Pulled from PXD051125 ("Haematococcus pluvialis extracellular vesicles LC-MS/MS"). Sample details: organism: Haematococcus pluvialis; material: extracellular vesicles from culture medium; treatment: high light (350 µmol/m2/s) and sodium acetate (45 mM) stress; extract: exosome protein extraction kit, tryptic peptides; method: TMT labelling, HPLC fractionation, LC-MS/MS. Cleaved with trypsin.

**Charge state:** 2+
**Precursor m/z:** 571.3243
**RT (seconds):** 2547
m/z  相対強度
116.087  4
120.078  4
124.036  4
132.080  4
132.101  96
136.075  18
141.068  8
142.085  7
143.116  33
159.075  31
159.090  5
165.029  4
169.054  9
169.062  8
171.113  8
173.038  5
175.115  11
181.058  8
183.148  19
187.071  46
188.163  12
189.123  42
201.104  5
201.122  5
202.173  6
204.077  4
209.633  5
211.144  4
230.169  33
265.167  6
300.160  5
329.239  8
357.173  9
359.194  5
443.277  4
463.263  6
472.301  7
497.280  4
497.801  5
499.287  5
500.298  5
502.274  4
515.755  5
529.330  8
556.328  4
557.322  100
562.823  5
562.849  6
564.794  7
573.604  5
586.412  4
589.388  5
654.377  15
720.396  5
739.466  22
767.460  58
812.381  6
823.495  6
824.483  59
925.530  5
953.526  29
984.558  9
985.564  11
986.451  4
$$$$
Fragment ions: y1 = 132.101, y2 = 189.123, b1 = 329.239, b2 = 443.277, b3 = 500.298, b4 = 557.322, b5 = 654.377, b6 = 767.460, b7 = 824.483, b8 = 953.526, y2-H2O = 171.113, y4-H2O = 357.173, a3 = 472.301, a4 = 529.330, a6 = 739.466, a8 = 925.530, internal-GE-CO = 159.075, internal-GE-H2O = 169.062, internal-PL-CO = 183.148, internal-GE = 187.071, internal-PL = 211.144, intact tag = 230.169
Rank 1: [TMT6plex]-VNGGPLGEGL 99%
Calculated monoisotopic mass: 1140.6342 Da | Peptide ends: one end was not made by the enzyme | Stretches of unproven order: none